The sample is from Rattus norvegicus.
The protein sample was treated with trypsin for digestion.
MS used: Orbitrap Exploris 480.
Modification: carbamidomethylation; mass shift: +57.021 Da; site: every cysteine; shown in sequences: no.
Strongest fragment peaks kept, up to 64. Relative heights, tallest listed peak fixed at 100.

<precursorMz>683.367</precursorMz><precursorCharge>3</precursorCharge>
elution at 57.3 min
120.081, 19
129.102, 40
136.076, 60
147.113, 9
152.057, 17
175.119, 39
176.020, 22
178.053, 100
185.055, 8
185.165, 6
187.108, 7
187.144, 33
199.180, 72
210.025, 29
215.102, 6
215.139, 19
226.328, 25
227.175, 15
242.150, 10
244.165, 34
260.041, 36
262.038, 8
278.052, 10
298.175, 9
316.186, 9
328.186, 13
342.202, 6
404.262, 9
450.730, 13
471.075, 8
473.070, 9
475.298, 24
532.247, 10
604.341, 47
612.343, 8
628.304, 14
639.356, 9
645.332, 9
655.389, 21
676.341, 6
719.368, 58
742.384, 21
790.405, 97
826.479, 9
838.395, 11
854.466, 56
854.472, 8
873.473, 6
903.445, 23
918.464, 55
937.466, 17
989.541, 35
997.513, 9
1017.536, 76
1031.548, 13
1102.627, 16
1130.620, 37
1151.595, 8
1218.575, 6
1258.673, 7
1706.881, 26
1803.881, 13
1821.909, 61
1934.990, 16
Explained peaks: 175.119 -> y(1); 404.262 -> y(3); 475.298 -> y(4); 604.341 -> y(5); 719.368 -> y(6); 790.405 -> y(7); 918.464 -> y(8); 1031.548 -> y(9); 1706.881 -> y(14); 1821.909 -> y(15); 1934.990 -> y(16); 227.175 -> b(2); 342.202 -> b(3); 854.472 -> b(7); 1017.536 -> b(8); 1130.620 -> b(9); 1258.673 -> b(10); 450.730 -> y(8)-H2O 2+; 199.180 -> a(2); 826.479 -> a(7); 989.541 -> a(8); 1102.627 -> a(9); 242.150 -> internal LQ; 136.076 -> immonium Y
Interpretation: LIDLRNEYLQADEATKR
ID confidence: 0.99
Other possibilities: none close
Mods: none | Intensity explained: 53% | Bond coverage: 12 of 16 | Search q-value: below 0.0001 | Order taken from the database: L4-E7, T15-K16
Apparently also in the isolation window: TLTIVDTGIGM(+15.99)TK, charge 2, m/z 683.37; its peaks: 147.113 -> y(1); 215.139 -> b(2); 316.186 -> b(3); 838.395 -> y(8); 937.466 -> y(9); 1151.595 -> y(11)